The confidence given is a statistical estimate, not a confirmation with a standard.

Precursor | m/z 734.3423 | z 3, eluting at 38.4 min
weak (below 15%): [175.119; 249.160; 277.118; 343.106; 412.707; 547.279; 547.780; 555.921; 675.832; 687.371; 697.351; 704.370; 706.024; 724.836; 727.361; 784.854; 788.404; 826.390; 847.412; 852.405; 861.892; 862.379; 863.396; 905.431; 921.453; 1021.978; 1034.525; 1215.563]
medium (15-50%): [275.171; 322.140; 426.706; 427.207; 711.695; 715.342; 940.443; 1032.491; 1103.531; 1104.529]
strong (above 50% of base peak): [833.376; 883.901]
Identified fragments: y1 = 175.119; b3 = 322.140; y5 = 704.370; y13++ = 784.854; y14++ = 833.376; y15++ = 883.901; y16++ = 940.443; y17++ = 1021.978
Best candidate: SAYITPC[Carbamidomethyl]TTSVSNDVC[Carbamidomethyl]NRR (good)
PTMs: carbamidomethylation on C7 and carbamidomethylation on C16
Elemental formula: C88H145N29O33S2
Share of listed intensity explained: 39%
Backbone bonds with an ion: 7 of 18
From protein: GDNF family receptor alpha-1 (GFRA1, P56159)
Taxon: Homo sapiens

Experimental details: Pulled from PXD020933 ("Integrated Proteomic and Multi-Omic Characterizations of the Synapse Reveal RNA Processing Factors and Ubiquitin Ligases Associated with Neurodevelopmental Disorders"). Species listed for the study: Homo sapiens and Mus musculus. Sample conditions: strain: hiPSC-derived induced neurons; material: induced neurons; time: 3 weeks; extract: postsynaptic density fraction. Peptides were generated by digestion with trypsin. MS/MS on Q Exactive, fragmentation by HCD.